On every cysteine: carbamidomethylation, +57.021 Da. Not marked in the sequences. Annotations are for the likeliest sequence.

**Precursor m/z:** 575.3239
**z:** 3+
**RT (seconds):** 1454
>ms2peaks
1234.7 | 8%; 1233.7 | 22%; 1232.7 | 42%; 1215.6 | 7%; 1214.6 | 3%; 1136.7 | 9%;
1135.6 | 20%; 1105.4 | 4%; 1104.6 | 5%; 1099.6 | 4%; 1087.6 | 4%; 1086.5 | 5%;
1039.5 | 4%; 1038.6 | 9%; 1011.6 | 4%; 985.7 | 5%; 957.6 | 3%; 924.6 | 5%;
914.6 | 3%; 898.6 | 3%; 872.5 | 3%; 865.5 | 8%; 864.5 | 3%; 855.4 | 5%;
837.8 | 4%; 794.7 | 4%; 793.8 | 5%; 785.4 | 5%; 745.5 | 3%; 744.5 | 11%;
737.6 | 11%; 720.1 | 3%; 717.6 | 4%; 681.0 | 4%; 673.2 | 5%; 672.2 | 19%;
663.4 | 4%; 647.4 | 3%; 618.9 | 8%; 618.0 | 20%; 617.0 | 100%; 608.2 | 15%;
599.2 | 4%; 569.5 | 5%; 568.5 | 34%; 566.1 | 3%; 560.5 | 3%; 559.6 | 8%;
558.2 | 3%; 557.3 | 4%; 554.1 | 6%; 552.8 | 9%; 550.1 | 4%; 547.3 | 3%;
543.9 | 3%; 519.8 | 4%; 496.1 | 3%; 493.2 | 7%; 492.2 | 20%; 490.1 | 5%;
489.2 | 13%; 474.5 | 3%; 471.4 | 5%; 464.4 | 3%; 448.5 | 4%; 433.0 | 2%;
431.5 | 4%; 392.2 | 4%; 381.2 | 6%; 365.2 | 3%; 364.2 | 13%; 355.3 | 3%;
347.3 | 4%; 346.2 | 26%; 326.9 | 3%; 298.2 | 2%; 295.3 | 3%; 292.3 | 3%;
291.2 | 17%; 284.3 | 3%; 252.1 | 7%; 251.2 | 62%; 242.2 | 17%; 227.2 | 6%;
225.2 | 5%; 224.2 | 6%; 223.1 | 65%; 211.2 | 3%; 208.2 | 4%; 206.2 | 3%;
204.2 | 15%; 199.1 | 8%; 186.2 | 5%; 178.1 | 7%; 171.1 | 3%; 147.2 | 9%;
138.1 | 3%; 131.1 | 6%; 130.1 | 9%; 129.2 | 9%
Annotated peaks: 147.2 is y1 +K | 204.2 is y2 +G | 291.2 is y3 +S | 392.2 is y4 +T | 489.2 is y5 +P | 785.4 is y8 +PAQ | 1038.6 is y10 +PR | 519.8 is y10²⁺ | 1135.6 is y11 +P | 568.5 is y11²⁺ | 1232.7 is y12 +P | 617.0 is y12²⁺ | 681.0 is y13²⁺ +Q | 737.6 is y14²⁺ +L | 251.2 is b2 +HL | 364.2 is b3 +L | 186.2 is y2-H2O | 223.1 is a2 | 346.2 is b3-H2O or b9³⁺ | 492.2 is b4 or y14³⁺ | 365.2 is b3 13C | 490.1 is y5 13C | 1039.5 is y10 13C | 1136.7 is y11 13C | 1233.7 is y12 13C
Putative peptide: HLLQPPPRPAQPTSGK
Assignment confidence: 99%
Chemical formula: C77H126N24O21
Theoretical neutral mass: 1722.9529 Da
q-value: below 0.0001
Source protein: Integrator complex subunit 9 (INTS9, Q9NV88)
Measured neutral mass: 1722.950 Da

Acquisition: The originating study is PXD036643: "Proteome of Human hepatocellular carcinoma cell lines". The biological source of the sample is Homo sapiens. Sample details: run type: fraction series; strain: HCCLM3; material: cultured cells; health: hepatocellular carcinoma; medium: DMEM with 10% fetal bovine serum; extract: whole-cell lysate tryptic peptides, high-pH reversed-phase fractionated; fraction: 6. The digesting enzyme was trypsin. The mass spectrometer used was Q Exactive HF, with HCD as the fragmentation method. Fragments were measured at unit resolution, so match them within 0.5 m/z.